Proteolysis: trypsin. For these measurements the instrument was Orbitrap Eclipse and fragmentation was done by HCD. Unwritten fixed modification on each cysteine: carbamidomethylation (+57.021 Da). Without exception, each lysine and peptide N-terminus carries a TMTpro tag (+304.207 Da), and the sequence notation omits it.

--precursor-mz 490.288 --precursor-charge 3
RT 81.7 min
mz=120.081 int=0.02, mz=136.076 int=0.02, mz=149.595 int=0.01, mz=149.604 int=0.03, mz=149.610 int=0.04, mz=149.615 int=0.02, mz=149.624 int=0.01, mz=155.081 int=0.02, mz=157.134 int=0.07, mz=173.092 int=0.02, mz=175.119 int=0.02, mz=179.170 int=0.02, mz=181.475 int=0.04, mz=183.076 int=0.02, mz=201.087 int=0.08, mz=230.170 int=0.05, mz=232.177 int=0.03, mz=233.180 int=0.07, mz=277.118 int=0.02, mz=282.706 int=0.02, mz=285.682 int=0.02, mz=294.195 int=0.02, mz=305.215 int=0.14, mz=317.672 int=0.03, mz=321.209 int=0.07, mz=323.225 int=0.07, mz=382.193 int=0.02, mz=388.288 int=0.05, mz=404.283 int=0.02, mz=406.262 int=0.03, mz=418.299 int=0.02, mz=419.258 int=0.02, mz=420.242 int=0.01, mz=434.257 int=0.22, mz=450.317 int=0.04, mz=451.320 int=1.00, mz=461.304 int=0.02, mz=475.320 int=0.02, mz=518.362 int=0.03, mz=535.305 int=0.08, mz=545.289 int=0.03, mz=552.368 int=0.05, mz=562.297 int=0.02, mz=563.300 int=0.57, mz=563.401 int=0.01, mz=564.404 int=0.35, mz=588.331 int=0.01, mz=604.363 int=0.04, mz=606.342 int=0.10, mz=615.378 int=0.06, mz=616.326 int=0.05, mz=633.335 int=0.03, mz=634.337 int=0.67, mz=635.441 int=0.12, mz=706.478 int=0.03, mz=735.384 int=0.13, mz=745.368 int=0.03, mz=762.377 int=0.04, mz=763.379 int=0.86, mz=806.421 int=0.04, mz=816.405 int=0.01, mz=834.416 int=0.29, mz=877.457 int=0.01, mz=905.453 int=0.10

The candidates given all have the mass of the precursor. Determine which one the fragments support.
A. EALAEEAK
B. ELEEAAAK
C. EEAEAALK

Option C. Count of matched b and y ions: 2 for A, 2 for B and 11 for C.

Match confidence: very high, 99%
Labelled peaks: 451.320: y1; 763.379: b4; 634.337: b3; 563.300: b2; 564.404: y2; 834.416: b5; 434.257: b1; 305.215: whole tag; 735.384: a4; 635.441: y3; 606.342: a3; 905.453: b6; 535.305: a2; 201.087: internal EA; 616.326: b3-H2O; 806.421: a5; 706.478: y4; 406.262: a1; 745.368: b4-H2O; 545.289: b2-H2O; 282.706: y2^2; 173.092: internal EA-CO; 183.076: internal EA-H2O; 877.457: a6; 816.405: b5-H2O